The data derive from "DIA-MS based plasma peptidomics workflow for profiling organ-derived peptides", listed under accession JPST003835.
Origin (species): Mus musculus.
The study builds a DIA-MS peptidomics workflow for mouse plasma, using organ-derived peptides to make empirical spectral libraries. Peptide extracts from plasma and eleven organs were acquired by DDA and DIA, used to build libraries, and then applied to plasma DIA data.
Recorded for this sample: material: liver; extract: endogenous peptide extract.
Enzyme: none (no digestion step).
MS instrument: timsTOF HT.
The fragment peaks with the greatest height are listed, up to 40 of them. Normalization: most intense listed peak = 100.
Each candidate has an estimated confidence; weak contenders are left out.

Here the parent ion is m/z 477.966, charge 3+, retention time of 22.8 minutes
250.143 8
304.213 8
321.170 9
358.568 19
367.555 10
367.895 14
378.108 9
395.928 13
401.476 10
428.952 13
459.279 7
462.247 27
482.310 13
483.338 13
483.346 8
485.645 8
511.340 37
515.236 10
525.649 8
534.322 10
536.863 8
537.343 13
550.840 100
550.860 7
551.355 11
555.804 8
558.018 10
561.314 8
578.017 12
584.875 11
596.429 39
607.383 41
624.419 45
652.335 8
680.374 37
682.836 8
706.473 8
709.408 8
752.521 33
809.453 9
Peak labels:
- y7, 680.374
- b5, 511.340
- b6, 624.419
- b7, 752.521
- b10 2+, 482.310
- b11 2+, 550.840
- b12 2+, 607.383
- a6, 596.429
- internal PGGHL, 462.247
- internal PGGHLV, 561.314
Candidate: RLAGLLKPGGHLVT, probability 90%
Modifications: none | Monoisotopic mass: 1430.8722 Da | Matched intensity: 56% | Bond coverage: 6 of 13 | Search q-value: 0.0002 | From protein: Indolethylamine N-methyltransferase (Inmt, P40936) | Protein positions: 183-196 | Organism: Mus musculus | Residues the ladder does not order: R1-L5, P8-G10, V13-T14